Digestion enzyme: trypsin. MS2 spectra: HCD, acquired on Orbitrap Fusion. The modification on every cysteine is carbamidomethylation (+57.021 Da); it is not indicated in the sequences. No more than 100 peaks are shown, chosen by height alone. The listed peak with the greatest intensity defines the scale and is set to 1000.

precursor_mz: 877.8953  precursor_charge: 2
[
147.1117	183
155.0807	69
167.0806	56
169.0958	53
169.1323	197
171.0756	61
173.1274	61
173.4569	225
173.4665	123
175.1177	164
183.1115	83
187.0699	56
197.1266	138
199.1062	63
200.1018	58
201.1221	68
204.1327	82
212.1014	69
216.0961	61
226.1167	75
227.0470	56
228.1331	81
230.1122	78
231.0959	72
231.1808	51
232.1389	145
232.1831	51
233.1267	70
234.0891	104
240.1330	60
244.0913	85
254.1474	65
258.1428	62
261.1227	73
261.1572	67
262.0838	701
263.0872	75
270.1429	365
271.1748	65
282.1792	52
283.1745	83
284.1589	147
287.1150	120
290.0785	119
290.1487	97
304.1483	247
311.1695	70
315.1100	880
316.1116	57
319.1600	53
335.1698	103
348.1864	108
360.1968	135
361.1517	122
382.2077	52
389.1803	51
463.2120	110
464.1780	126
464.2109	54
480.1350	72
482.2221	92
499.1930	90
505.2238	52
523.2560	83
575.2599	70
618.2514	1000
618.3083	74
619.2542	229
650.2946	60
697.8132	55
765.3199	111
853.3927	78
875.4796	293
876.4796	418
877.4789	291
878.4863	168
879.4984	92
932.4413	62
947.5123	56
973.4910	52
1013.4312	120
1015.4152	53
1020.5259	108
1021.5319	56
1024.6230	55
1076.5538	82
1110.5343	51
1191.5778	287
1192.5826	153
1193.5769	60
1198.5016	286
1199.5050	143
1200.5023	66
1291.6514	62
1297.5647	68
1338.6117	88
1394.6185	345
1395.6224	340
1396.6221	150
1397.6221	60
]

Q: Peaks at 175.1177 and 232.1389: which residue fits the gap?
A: The gap is 57.0212, which matches glycine (G), residue mass 57.0215.

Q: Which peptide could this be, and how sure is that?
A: TCVPVGQCGCLYQGR
Confidence: confident, 99%
Other contenders: none

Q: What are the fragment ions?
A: 175.12 y1, 232.14 y2, 234.09 a2, 254.15 PVG internal, 262.08 b2, 263.09 b2 iso1, 360.20 y3, 361.15 b3, 382.21 PVGQ internal, 523.26 y4, 697.81 y12++, 853.39 y7, 1013.43 y8, 1198.50 y10, 1199.51 y10 iso1, 1200.50 y10 iso2, 1297.56 y11, 1394.62 y12, 1395.62 y12 iso1, 1396.62 y12 iso2, 1397.62 y12 iso3

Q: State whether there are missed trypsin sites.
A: Missed sites: 0.

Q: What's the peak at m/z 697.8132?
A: m/z 697.8132 represents y12++, namely the last 12 residues (PVGQCGCLYQGR), charge 2+.